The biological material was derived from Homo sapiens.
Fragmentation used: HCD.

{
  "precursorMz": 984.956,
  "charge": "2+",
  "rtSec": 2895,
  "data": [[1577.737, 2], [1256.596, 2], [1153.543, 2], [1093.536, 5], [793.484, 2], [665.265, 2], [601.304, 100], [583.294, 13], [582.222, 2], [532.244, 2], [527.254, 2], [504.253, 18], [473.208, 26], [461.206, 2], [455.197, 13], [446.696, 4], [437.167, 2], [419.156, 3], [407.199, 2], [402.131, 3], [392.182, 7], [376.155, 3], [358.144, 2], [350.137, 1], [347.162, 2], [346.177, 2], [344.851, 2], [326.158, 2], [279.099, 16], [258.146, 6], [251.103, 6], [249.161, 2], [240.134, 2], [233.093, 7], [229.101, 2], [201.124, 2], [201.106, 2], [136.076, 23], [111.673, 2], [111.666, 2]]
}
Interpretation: YDLYSAYDYTIPPMEK
Certainty: very likely
Mods: none
Share of listed intensity explained: 75%
Residues whose order the peaks leave open: Y1-D2, Y4-A6, D8-I11, M14-K16
Fragment ions:
Y immonium 136.076
internal-PM-CO 201.106
internal-PM 229.101
a2 251.103
y2-H2O 258.146
b2 279.099
internal-PPM 326.158
internal-AYD 350.137
internal-PME 358.144
b3 392.182
y3 407.199
internal-SAYD 437.167
internal-PPME 455.197
y4 504.253
y5-H2O 583.294
y5 601.304
y9 1093.536
y10 1256.596
y13 1577.737